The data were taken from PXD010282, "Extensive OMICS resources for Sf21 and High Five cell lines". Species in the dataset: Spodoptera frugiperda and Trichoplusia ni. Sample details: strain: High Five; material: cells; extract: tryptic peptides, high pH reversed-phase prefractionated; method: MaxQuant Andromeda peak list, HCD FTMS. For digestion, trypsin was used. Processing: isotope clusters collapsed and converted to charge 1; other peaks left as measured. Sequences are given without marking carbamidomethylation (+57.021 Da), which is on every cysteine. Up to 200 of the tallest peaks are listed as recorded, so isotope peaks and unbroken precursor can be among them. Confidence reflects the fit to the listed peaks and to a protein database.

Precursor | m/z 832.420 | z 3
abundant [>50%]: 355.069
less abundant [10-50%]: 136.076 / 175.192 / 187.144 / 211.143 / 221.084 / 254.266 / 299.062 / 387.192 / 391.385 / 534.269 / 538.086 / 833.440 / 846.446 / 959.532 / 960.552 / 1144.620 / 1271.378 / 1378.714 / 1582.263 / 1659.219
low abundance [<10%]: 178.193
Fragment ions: 136.076 -> imm(Y), 187.144 -> a2, 387.192 -> b4, 534.269 -> y4, 846.446 -> y7, 959.532 -> y8, 1144.620 -> y10, 1378.714 -> y12
Peptide call: LTGDPLYEEVAYNALQALYHSK
Confidence: high, 90%
Elemental formula: C114H171N27O36 | Backbone bonds with an ion: 6 of 21 | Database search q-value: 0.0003 | Organism: Trichoplusia ni | Observed mass: 2494.238 Da | Order taken from the database: L1-D4, P5-V10, A11-Y12, N13-A14, Q16-L18, Y19-K22